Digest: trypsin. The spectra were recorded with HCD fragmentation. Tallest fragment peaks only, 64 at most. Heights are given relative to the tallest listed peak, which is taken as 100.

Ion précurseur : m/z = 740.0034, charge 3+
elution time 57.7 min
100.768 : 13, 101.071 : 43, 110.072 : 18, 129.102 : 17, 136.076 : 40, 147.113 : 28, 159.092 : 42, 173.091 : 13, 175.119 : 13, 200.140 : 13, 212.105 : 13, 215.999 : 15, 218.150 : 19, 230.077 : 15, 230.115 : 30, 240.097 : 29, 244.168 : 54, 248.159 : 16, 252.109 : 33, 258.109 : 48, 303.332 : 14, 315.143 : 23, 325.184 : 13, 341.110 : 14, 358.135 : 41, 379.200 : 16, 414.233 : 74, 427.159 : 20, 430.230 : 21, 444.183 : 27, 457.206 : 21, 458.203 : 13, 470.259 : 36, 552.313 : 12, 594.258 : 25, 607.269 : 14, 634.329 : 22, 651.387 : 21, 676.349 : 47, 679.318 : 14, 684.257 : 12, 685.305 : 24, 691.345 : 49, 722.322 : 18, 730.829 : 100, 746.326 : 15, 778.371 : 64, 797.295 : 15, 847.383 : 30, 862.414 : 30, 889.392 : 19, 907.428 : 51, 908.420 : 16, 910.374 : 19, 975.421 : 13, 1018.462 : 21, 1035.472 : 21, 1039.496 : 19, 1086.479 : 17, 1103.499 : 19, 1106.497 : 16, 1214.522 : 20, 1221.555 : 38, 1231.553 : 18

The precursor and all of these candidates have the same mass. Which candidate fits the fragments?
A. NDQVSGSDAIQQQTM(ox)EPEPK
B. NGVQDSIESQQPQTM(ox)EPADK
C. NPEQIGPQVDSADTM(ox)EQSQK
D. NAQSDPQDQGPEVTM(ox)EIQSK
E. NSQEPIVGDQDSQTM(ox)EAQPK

Best fit: A
Ion matches (b and y): 10 for A, 2 for B, 2 for C, 1 for D and 3 for E.

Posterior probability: 99%
Identified fragments:
147.113	y1
244.168	y2
470.259	y4
746.326	y6
847.383	y7
1103.499	y9
1231.553	y10
230.077	b2
358.135	b3
457.206	b4
129.102	y1-H2O
1039.496	y9-CH4SO
1086.479	y9-NH3
1214.522	y10-NH3
607.269	y10-H2O++
341.110	b3-NH3
101.071	imm Q